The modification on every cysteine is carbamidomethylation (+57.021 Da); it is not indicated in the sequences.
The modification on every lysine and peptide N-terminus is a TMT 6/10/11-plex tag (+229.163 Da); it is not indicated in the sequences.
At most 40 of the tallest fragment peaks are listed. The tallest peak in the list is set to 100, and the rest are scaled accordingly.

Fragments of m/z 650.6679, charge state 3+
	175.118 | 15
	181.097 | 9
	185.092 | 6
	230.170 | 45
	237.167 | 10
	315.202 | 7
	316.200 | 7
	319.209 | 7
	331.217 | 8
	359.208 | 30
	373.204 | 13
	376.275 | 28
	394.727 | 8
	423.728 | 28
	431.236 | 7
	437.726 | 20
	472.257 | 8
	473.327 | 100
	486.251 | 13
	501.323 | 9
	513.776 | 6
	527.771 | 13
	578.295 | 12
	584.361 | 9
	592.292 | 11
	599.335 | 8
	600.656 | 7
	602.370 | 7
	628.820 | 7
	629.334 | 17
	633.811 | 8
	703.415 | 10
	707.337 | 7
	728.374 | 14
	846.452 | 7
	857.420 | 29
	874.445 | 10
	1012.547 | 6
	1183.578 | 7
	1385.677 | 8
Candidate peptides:
* ERTEEPM[+15.9949]ETEPK [confident]
Mods: oxidation on M7
Calculated monoisotopic mass: 1948.9818 Da
Precursor error: +0.1 ppm
Cleavages seen: 8 of 11
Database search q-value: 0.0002
Species: Homo sapiens
Identified fragments: 376.275 [y1], 473.327 [y2], 237.167 [y2++], 602.370 [y3], 703.415 [y4], 359.208 [b1], 373.204 [b4++], 874.445 [b5], 437.726 [b5++], 486.251 [b6++], 584.361 [y3-H2O], 1012.547 [y7-CH4SO], 599.335 [b3-NH3], 728.374 [b4-NH3], 857.420 [b5-NH3], 1183.578 [b8-CH4SO], 331.217 [a1], 846.452 [a5], 629.334 [precursor-CH4SO+++], 230.170 [intact tag]

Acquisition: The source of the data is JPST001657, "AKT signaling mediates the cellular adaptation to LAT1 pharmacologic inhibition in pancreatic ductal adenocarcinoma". Sample origin: Homo sapiens. Sample details: strain: MIA PaCa-2; material: cells. Digest: trypsin. Instrument for these spectra: Q Exactive.